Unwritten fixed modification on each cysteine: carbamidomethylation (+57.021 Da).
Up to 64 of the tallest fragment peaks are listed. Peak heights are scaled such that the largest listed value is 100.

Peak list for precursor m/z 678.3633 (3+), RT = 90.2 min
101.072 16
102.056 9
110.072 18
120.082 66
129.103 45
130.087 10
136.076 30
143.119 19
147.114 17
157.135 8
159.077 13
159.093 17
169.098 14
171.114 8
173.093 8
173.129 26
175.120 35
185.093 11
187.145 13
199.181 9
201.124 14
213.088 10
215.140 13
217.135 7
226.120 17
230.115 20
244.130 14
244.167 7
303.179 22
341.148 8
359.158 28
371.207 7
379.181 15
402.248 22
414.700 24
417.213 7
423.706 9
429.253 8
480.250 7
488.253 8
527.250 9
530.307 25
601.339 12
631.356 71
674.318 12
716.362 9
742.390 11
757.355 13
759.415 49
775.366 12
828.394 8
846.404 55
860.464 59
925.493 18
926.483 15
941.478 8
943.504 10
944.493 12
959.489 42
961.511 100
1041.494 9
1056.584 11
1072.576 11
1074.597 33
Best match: DKDPAFTALLTTQTQVQR
Match confidence: high
Lower-ranked matches: none
Elemental formula: C88H145N25O30
Theoretical neutral mass: 2032.0589 Da
Intensity explained: 75%
Backbone bonds with an ion: 15 of 17
Protein: Cysteine-rich secretory protein 3 (CRISP3, P54108)
Protein positions: 23-40
Observed mass: 2032.068 Da
Stretches of unproven order: D1-K2, P4-A5
Matched peaks: 101.07 immonium Q; 120.08 immonium F; 169.10 PA internal; 173.09 TA internal; 175.12 y1; 185.09 DP-CO internal; 187.15 LT-CO internal; 213.09 DP internal; 215.14 LT internal; 226.12 b2-H2O; 230.12 TQ internal; 244.13 b2; 303.18 y2; 341.15 b3-H2O; 359.16 b3; 371.21 y6-H2O++; 379.18 b7-H2O++; 402.25 y3; 414.70 b8-H2O++; 417.21 PAFT internal; 423.71 b8++; 480.25 b9++; 488.25 PAFTA internal; 527.25 b5; 530.31 y4; 601.34 PAFTAL internal; 631.36 y5; 674.32 b6; 742.39 y6-NH3; 757.36 b7-H2O; 759.42 y6; 775.37 b7; 828.39 b8-H2O; 846.40 b8; 860.46 y7; 941.48 b9-H2O; 943.50 y8-H2O; 944.49 y8-NH3; 959.49 b9; 961.51 y8; 1056.58 y9-H2O; 1072.58 b10; 1074.60 y9

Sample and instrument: Taxon: Homo sapiens. Fragmentation was carried out by HCD.